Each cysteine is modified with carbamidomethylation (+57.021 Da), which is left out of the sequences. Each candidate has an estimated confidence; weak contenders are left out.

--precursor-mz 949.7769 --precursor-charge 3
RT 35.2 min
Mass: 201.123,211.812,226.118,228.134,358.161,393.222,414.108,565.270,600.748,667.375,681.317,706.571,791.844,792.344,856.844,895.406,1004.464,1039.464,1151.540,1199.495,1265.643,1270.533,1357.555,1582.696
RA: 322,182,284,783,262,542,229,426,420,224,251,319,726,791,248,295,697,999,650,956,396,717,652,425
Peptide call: VQLGPTAEQLNNPQSACGSCGLGDAFR
ID confidence: highly likely
Mods: only the fixed ones
Precursor mass error: +0.5 ppm
Matched intensity: 70%
Bonds covered: 10 of 26
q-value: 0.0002
Neutral mass: 2846.309 Da
Stretches of unproven order: V1-Q2, L3-A7, E8-N12, P13-Q14, G18-S19, C20-L22, G23-D24, A25-R27
Fragment ions:
226.118: internal-PQ
228.134: b2
393.222: y3
565.270: y5
667.375: b7
791.844: y15^2
792.344: y15^2+i
895.406: y8
1039.464: y10
1199.495: y11
1265.643: b12
1270.533: y12
1357.555: y13
1582.696: y15

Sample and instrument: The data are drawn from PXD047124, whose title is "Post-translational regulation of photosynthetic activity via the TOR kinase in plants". Organism(s): Nicotiana benthamiana. Peptides were produced with trypsin as the protease. Instrument: Q Exactive; fragmentation: HCD.